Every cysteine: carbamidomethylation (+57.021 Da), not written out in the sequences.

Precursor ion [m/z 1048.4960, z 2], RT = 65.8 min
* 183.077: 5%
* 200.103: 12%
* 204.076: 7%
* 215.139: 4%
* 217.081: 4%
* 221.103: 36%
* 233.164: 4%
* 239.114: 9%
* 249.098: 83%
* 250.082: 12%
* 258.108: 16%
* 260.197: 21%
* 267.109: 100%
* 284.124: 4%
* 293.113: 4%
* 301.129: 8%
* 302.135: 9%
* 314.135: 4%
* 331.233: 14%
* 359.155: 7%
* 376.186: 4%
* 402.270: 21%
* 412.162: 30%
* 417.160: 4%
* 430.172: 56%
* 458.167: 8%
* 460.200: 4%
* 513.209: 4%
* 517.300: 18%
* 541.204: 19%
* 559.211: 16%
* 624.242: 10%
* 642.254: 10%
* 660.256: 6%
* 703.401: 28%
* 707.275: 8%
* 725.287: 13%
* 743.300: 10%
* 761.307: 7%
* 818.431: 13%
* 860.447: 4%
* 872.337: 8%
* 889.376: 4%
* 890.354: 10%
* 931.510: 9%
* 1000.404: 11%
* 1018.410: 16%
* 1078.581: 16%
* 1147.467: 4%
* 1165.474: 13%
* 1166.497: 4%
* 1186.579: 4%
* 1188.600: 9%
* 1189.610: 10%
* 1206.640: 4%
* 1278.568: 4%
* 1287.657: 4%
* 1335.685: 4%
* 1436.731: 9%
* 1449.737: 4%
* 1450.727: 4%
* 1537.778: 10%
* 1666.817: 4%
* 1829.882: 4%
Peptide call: EHYETTEQFLDSVDAALK
Reliability: near certain
Monoisotopic mass: 2094.9746 Da | Precursor mass error: +1.4 ppm | Intensity explained: 80% | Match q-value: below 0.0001 | Protein: Isocitrate dehydrogenase [NADP] (LMXM_10_0290, E9AN39) | Location: 413-430 | Measured neutral mass: 2094.977 Da | Residues whose order the peaks leave open: E1-H2, S12-V13, L17-K18
Peak labels:
ion	m/z
a2	239.114
b2-H2O	249.098
int. EQ	258.108
y2	260.197
b2	267.109
int. DSV-H2O	284.124
int. YE	293.113
int. HY	301.129
int. DSV	302.135
y3	331.233
int. TEQ	359.155
int. FLD	376.186
y4	402.270
b3-H2O	412.162
int. DSVD	417.160
b3	430.172
y5	517.300
b4-H2O	541.204
b4	559.211
b5-H2O	642.254
b5	660.256
y7	703.401
b6-H2O	743.300
b6	761.307
y8	818.431
b7-H2O	872.337
b7	890.354
y9	931.510
b8-H2O	1000.404
b8	1018.410
y10	1078.581
b9-H2O	1147.467
b9	1165.474
y11-NH3	1189.610
y11	1206.640
b10	1278.568
y12	1335.685
y13	1436.731
y14	1537.778
y15	1666.817
y16	1829.882

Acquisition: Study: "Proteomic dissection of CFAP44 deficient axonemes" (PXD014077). The sample was prepared from Leishmania mexicana MHOM/GT/2001/U1103. Sample conditions: strain: MHOM/GT/2001/U1103 Cas9 T7; material: flagellar skeletons (axonemes) of promastigotes; genotype: parental (Cas9 T7); extract: detergent- and salt-insoluble flagellar skeleton fraction. Proteins were cut into peptides with trypsin. The instrument was Q Exactive, and the fragmentation method was HCD.